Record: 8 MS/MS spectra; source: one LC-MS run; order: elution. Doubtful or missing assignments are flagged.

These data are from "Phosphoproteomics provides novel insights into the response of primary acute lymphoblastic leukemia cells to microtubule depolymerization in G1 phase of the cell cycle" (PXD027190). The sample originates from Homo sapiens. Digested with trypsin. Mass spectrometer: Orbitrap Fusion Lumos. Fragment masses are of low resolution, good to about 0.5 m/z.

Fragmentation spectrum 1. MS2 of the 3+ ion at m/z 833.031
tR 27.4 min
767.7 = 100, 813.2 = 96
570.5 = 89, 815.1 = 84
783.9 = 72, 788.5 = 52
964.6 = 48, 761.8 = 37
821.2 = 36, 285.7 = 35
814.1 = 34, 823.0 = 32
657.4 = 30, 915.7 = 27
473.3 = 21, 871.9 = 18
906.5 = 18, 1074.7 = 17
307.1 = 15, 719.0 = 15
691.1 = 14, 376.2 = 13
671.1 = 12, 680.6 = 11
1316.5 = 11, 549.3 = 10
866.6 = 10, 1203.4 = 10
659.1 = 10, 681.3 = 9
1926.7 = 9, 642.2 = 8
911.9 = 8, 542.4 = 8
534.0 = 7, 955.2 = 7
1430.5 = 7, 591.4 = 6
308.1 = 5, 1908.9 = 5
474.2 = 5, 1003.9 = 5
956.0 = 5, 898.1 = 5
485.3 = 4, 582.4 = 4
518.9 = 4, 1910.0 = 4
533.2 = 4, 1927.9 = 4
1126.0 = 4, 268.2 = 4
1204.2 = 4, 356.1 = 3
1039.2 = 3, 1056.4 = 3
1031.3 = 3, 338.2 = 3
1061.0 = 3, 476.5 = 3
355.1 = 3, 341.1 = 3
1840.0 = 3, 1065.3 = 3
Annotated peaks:
mz,ion
285.7,y3^2
376.2,y1
473.3,y2
474.2,y2+i
485.3,y7-H3PO4^2
542.4,y8-H3PO4^2
570.5,y3
591.4,y8^2
642.2,b4
657.4,y4
659.1,b10^2
871.9,b14-H3PO4^2
911.9,b14-H2O^2
915.7,b15-H3PO4^2
964.6,b15^2
1056.4,b8-H2O
1203.4,b9
1204.2,b9+i
1316.5,b10
1430.5,b11
1926.7,b16-H3PO4
Proposed sequence: (tmt)-SASS(ph)DTSEELNS(ph)QDSPPK(tmt)
Confidence in the match: about even
Next best: (tmt)-SAS(ph)SDTSEELNS(ph)QDSPPK(tmt) (less likely); (tmt)-S(ph)ASSDTSEELNS(ph)QDSPPK(tmt) (less likely); (tmt)-SASSDT(ph)SEELNS(ph)QDSPPK(tmt) (less likely)

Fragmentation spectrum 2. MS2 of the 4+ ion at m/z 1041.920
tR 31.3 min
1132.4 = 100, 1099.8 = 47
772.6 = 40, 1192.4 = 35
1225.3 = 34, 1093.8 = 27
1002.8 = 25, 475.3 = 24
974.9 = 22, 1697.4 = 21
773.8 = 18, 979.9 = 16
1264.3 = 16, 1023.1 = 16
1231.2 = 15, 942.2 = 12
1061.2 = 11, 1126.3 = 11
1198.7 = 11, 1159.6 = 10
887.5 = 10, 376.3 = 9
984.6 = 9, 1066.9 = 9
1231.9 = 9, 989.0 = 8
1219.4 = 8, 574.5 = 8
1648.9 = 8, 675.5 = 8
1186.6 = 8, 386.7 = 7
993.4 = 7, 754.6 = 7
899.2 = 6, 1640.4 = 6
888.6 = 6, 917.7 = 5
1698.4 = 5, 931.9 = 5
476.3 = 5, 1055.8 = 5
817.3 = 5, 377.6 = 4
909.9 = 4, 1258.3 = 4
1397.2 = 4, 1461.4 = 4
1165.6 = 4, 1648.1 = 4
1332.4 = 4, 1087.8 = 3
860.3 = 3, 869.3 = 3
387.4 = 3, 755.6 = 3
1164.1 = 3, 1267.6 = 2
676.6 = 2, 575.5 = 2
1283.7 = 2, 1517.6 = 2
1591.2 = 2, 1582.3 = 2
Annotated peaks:
mz,ion
376.3,y1
386.7,y5^2
475.3,y2
476.3,y2+i
574.5,y3
575.5,y3+i
675.5,y4
676.6,y4+i
754.6,y5-H2O
755.6,y5-H2O+i
772.6,y5
773.8,y5+i
817.3,b5
887.5,y6
888.6,y6+i
984.6,y7-H2O
1002.8,y7
1231.2,b29-H3PO4^3 or b28^3
1264.3,b29^3
1267.6,b18^2
1517.6,b22^2
1582.3,y24-H3PO4^2
1648.1,b25-H3PO4^2
1697.4,b25^2
Proposed sequence: (tmt)-VDEEDSDEES(ph)HHDEM(ox)S(ph)EQEEELEDDPTVVK(tmt)
Confidence in the match: about even
Next best: (tmt)-VDEEDS(ph)DEESHHDEM(ox)S(ph)EQEEELEDDPTVVK(tmt) (less likely); (tmt)-VDEEDS(ph)DEES(ph)HHDEM(ox)SEQEEELEDDPTVVK(tmt) (less likely)

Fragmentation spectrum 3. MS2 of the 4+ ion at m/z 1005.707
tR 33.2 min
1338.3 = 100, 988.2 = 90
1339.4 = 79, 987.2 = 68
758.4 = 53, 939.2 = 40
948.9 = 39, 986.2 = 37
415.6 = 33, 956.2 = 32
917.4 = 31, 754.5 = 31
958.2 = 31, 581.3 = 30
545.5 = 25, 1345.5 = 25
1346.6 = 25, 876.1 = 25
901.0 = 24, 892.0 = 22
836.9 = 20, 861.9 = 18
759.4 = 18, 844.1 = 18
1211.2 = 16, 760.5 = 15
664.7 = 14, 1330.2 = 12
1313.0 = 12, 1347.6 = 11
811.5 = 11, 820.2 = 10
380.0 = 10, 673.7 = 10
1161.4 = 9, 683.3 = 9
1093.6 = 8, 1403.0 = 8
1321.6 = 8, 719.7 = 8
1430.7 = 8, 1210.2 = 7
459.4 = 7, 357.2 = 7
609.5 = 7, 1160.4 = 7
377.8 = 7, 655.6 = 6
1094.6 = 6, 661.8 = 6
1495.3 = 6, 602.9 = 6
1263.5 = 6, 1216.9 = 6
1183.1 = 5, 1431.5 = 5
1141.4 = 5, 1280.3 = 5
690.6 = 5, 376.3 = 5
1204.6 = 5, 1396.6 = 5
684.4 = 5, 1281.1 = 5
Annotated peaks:
mz,ion
380.0,y6^2
545.5,b9^2
683.3,b5
684.4,b5+i
754.5,b6
758.4,y6
759.4,y6+i
917.4,b7
939.2,y7
988.2,y19-H3PO4^2
1093.6,y20^2
1160.4,b10
1161.4,y22-H3PO4^2
1313.0,b25^2
1338.3,y25^2
1345.5,b12
1346.6,b12+i
1396.6,y12
1430.7,y27^2
Proposed sequence: (tmt)-GQPGNAYDGAGQPSAAYLSM(ox)SQGAVANANST(ph)PPPYER
Confidence in the match: about even
Next best: (tmt)-GQPGNAYDGAGQPSAAYLSM(ox)SQGAVANANS(ph)TPPPYER (less likely)

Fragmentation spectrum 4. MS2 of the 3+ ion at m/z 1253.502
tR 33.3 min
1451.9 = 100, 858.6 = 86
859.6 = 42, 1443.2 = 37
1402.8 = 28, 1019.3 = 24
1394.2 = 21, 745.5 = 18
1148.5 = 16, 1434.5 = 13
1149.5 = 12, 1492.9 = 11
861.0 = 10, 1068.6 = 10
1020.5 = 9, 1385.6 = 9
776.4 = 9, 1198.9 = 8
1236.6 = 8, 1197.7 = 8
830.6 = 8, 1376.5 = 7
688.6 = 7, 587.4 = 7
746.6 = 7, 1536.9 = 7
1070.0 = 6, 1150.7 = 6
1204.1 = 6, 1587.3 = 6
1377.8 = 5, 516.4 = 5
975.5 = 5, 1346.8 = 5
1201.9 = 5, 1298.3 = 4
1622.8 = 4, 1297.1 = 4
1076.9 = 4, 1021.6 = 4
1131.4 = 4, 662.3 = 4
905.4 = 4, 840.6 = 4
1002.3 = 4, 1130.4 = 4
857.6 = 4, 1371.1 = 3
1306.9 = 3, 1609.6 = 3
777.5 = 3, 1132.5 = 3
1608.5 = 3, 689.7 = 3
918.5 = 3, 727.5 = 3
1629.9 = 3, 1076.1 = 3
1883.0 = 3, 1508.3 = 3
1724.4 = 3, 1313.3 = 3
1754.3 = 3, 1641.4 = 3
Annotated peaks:
mz,ion
516.4,b4
587.4,b5
662.3,y5
688.6,b6
689.7,b6+i
727.5,b7-H2O
745.5,b7
746.6,b7+i
776.4,y6
777.5,y6+i
830.6,a8
840.6,b8-H2O
858.6,b8
859.6,b8+i
905.4,y7
1002.3,y8-NH3
1019.3,y8
1068.6,b10
1076.1,y18^2
1130.4,y9-H2O
1148.5,y9
1149.5,y9+i
1197.7,b11
1346.8,b12-H2O
1376.5,y11
1402.8,y23^2
1443.2,b26-H3PO4^2
1754.3,b30-H2O^2
Proposed sequence: (tmt)-GASAATGIPLES(ph)DEDSNDNDNDIENENC(cam)MHTN
Confidence in the match: about even
Next best: (tmt)-GASAATGIPLESDEDS(ph)NDNDNDIENENC(cam)MHTN (less likely)

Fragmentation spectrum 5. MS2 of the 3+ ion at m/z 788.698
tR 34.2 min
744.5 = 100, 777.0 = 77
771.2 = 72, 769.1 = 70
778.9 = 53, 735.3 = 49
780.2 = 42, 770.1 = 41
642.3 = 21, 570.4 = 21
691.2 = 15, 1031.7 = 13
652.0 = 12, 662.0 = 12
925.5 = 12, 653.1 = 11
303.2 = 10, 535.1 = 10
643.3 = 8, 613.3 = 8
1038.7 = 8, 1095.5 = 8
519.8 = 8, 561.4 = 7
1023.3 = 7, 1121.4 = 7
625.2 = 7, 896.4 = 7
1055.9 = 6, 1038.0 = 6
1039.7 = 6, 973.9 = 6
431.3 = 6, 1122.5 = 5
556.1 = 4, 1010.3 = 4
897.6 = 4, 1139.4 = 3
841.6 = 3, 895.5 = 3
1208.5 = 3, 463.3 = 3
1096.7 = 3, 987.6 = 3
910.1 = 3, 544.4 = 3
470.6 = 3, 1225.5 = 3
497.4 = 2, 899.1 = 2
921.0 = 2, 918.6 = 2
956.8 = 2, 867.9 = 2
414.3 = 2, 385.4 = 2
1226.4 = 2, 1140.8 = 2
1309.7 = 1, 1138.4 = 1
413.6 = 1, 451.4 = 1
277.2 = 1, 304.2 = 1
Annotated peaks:
mz,ion
303.2,y2
431.3,y3
613.3,y10^2
642.3,y5
643.3,y5+i
735.3,b11^2 or y13-H3PO4^2
896.4,y7
918.6,b15-H3PO4^2
925.5,b6
1010.3,y8
1031.7,b16^2
1038.7,b7
1039.7,b7+i
1095.5,b17^2
1225.5,y10
1226.4,y10+i
Proposed sequence: (tmt)-S(ph)SSLIQLTSQNSS(ph)PNQQR
Confidence in the match: less likely
Next best: (tmt)-SSS(ph)LIQLTSQNSS(ph)PNQQR (less likely); (tmt)-SS(ph)SLIQLTSQNSS(ph)PNQQR (less likely); (tmt)-S(ph)SSLIQLTSQNS(ph)SPNQQR (less likely)

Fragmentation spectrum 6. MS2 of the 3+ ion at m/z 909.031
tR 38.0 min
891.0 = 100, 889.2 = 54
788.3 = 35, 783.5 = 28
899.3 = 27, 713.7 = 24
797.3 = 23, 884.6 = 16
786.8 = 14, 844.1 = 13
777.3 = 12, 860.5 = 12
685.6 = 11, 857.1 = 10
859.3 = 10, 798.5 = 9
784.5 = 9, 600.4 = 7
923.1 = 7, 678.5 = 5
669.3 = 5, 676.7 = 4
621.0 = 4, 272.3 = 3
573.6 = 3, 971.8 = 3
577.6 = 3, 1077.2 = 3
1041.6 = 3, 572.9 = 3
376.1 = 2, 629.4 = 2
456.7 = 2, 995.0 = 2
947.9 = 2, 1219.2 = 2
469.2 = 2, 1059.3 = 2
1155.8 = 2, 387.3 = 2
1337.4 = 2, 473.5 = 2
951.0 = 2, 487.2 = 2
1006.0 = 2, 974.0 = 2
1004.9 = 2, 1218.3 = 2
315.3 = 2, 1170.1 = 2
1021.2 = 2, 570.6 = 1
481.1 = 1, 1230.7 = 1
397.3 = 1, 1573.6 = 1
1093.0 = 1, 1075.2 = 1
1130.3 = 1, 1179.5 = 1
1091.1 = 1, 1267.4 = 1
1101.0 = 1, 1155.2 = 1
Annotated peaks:
mz,ion
272.3,y2
573.6,y5
629.4,b10-H3PO4^2
678.5,b10^2
777.3,b12-H2O^2
783.5,y7
784.5,y7+i
857.1,y16-H3PO4^2
923.1,b15-H3PO4^2
1041.6,y9
1077.2,b17^2
Proposed sequence: (tmt)-GSVS(ph)DC(cam)S(ph)DGTSELEEPLGEDPR
Confidence in the match: about even
Next best: (tmt)-GS(ph)VS(ph)DC(cam)SDGTSELEEPLGEDPR (less likely); (tmt)-GS(ph)VSDC(cam)S(ph)DGTSELEEPLGEDPR (less likely); (tmt)-GSVS(ph)DC(cam)SDGTS(ph)ELEEPLGEDPR (less likely)

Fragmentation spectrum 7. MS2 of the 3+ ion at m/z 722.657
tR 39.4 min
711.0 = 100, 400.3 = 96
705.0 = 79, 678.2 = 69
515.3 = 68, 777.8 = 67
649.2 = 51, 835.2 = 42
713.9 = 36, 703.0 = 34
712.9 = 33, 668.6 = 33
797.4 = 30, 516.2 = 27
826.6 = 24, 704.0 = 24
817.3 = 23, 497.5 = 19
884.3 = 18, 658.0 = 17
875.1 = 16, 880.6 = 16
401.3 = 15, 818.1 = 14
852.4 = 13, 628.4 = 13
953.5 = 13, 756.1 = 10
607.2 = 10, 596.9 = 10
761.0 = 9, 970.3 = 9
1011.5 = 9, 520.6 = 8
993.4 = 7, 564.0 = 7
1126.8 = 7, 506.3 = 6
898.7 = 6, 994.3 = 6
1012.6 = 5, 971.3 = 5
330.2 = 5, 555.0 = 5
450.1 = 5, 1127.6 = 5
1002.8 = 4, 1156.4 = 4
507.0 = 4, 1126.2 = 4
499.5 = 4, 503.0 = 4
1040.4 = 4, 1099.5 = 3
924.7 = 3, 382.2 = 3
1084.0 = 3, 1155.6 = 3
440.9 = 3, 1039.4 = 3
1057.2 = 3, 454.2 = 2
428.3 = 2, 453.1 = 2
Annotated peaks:
mz,ion
400.3,y3
401.3,y3+i
428.3,y8-H3PO4^2
499.5,b3-H3PO4
515.3,y4
516.2,y4+i
520.6,y9^2
555.0,b8-H2O^2
564.0,b8^2
607.2,b9^2
628.4,y5
658.0,b10^2
761.0,b12-H2O^2
797.4,b5
817.3,b13-H2O^2
826.6,b13^2
835.2,b14-H3PO4^2
852.4,y7
875.1,b14-H2O^2
884.3,b14^2
953.5,y8
993.4,b7-H2O
994.3,b7-H2O+i
1011.5,b7
1012.6,b7+i
1040.4,y9
1155.6,y10
Proposed sequence: (tmt)-SS(ph)LAETLDSTGS(ph)LDPQR
Confidence in the match: about even
Next best: (tmt)-S(ph)SLAETLDSTGS(ph)LDPQR (about even)

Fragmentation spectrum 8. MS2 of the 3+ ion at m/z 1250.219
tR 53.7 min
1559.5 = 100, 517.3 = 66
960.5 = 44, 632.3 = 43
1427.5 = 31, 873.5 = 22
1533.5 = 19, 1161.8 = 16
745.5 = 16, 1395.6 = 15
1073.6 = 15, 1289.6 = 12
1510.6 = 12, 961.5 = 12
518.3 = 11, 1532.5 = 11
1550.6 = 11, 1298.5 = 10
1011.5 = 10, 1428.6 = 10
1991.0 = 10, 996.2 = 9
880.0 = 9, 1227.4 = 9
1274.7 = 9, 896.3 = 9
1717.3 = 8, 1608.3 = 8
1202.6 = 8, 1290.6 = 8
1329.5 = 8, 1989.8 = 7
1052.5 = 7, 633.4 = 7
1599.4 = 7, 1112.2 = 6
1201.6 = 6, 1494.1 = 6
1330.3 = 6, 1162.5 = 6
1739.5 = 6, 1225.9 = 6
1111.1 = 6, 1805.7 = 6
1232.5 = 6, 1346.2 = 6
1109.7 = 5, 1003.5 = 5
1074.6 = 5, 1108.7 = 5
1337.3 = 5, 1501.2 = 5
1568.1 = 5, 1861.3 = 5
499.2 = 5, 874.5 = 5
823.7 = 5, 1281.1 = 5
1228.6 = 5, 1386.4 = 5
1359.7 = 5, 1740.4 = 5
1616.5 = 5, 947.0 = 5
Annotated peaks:
mz,ion
499.2,y5-H2O
517.3,y5
518.3,y5+i
632.3,y6
633.4,y6+i
745.5,y7
873.5,y8
874.5,y8+i
880.0,y16^2
896.3,b6
947.0,b16-H3PO4^2
960.5,y9
961.5,y9+i
996.2,b16^2
1003.5,b17-H3PO4^2
1011.5,b7
1052.5,b17^2
1073.6,y10
1074.6,y10+i
1161.8,y21^2
1202.6,y11
1227.4,b9
1289.6,y12 or b22-H3PO4^2
1298.5,b10
1346.2,b23-H3PO4^2
1427.5,b11
1428.6,b11+i
1510.6,b26-H3PO4^2
1559.5,b26^2
Proposed sequence: (tmt)-S(ph)PSSDLDTDAEGDDFELLDQSELSQLDPASSR
Confidence in the match: more likely than not
Next best: (tmt)-SPSS(ph)DLDTDAEGDDFELLDQSELSQLDPASSR (less likely); (tmt)-SPS(ph)SDLDTDAEGDDFELLDQSELSQLDPASSR (less likely)